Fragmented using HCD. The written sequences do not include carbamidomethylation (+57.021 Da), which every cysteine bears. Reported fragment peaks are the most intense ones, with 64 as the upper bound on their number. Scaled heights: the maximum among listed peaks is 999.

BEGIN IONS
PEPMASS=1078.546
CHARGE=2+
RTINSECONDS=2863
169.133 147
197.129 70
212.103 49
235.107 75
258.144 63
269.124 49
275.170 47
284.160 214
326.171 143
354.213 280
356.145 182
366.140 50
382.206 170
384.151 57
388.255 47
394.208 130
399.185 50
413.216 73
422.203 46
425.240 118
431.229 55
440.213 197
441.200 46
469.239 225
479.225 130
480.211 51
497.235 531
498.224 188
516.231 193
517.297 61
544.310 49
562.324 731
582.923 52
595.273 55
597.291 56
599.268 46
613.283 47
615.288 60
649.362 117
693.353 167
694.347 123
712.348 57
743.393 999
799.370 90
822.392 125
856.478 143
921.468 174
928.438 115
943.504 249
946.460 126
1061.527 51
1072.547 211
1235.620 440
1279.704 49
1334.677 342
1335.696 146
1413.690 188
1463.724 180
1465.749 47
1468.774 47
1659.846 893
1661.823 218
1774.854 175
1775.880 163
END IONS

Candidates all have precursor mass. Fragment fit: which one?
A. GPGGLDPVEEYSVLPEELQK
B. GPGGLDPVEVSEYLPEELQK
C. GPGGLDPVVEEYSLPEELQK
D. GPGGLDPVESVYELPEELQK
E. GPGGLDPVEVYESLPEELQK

The answer is GPGGLDPVEVYESLPEELQK, option E. Per candidate, the matched b and y ions number 16 for A, 18 for B, 17 for C, 16 for D and 20 for E.

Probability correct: 0.99
Annotation:
275.170 y2
388.255 y3
517.297 y4
743.393 y6
856.478 y7
943.504 y8
1072.547 y9
1235.620 y10
1334.677 y11
1463.724 y12
1659.846 y14
1774.854 y15
212.103 b3
269.124 b4
382.206 b5
497.235 b6
693.353 b8
822.392 b9
921.468 b10
1413.690 b14
258.144 y2-NH3
479.225 b6-H2O
354.213 a5
469.239 a6
169.133 int PV-CO
197.129 int PV
326.171 int LDP
356.145 int PEE
425.240 int LDPV
440.213 int PGGLD
441.200 int DPVE
597.291 int PEELQ